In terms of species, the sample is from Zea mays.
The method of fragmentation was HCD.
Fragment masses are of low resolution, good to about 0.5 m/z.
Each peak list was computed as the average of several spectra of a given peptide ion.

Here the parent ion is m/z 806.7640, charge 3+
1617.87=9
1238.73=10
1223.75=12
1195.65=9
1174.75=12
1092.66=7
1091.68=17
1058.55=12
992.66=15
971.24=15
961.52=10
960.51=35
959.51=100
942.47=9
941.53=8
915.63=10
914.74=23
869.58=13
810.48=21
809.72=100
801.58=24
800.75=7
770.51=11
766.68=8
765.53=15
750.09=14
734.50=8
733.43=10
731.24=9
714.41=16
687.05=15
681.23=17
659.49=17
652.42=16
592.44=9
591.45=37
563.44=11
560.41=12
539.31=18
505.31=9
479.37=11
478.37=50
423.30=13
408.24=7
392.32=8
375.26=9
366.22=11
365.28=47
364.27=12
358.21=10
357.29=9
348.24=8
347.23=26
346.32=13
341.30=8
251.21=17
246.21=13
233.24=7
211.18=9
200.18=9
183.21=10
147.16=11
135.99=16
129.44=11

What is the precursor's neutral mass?
Mass (neutral) 2417.270 Da, computed as (m/z − 1.00728) × 3.

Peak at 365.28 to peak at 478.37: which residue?
Delta = 113.09; match: leucine or isoleucine (L/I) (residue mass 113.08).

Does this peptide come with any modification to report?
No, none to report.

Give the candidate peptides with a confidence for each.
NIHLLPLPPVEHVPESGNNDVK - 0.99

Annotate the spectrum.
147.16 y(1) | 183.21 b(3) 2+ | 200.18 a(2) | 211.18 b(2)-NH3 | 246.21 y(2) | 347.23 b(3)-H2O | 365.28 b(3) | 366.22 b(3) isotope | 392.32 b(7)-H2O 2+ | 478.37 b(4) | 479.37 b(4) isotope | 563.44 a(5) | 591.45 b(5) | 592.44 b(5) isotope | 681.23 b(12) 2+ | 687.05 b(19) 3+ | 733.43 y(7) | 801.58 b(7) | 809.72 y(15) 2+ | 914.74 y(17) 2+ | 941.53 y(9)-H2O | 942.47 y(9)-NH3 | 959.51 y(9) | 960.51 y(9) isotope | 971.24 y(18) 2+ | 1058.55 y(10) | 1195.65 y(11) | 1223.75 b(11) | 1617.87 y(15)

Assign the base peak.
Assignment for m/z 809.72: y(15) 2+, i.e. the last 15 residues (PPVEHVPESGNNDVK), charge 2+.